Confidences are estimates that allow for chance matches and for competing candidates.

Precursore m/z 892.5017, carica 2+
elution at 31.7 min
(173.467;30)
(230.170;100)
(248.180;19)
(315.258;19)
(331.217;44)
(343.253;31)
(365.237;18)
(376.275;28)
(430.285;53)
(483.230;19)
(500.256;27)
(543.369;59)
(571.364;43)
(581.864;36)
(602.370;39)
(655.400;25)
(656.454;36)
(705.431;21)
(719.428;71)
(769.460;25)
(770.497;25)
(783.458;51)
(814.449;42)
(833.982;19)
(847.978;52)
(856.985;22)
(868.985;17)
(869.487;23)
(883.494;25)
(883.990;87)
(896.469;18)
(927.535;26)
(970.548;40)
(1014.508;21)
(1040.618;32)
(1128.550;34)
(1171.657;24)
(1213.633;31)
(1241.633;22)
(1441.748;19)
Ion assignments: 500.26 [y4]; 970.55 [y8]; 1213.63 [y10 +QD]; 1441.75 [y12 +LD]; 343.25 [b1 +(+229.16)-L]; 571.36 [b3 +LD]; 814.45 [b5 +QD]; 927.54 [b6 +L]; 1040.62 [b7 +I]; 1171.66 [b8 +M]; 483.23 [y4-NH3]; 315.26 [a1]; 543.37 [a3]; 883.49 [p-H2O²⁺]; 883.99 [p-NH3²⁺]; 230.17 [tag ion]
Sequence: (+229.16)-LLDQDLIMLPNNR (99%)
Chemical formula: C75[13C]4H135N20[15N]O23S
Theoretical neutral mass: 1782.9865 Da
Error: +1.3 ppm
Bonds covered: 7 of 12
Observed mass: 1782.989 Da

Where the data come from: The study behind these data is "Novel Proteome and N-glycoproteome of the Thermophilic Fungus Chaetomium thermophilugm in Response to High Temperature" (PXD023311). The sample was taken from Thermochaetoides thermophila. Conditions of this sample: strain: CGMCC 3.17990; material: mycelium; medium: CCM medium; time: 3 days growth; temperature: 30, 50 and 55 °C mixed in one TMT set; fraction: 10. Protease: trypsin. Acquisition details: instrument Q Exactive Plus, fragmentation HCD.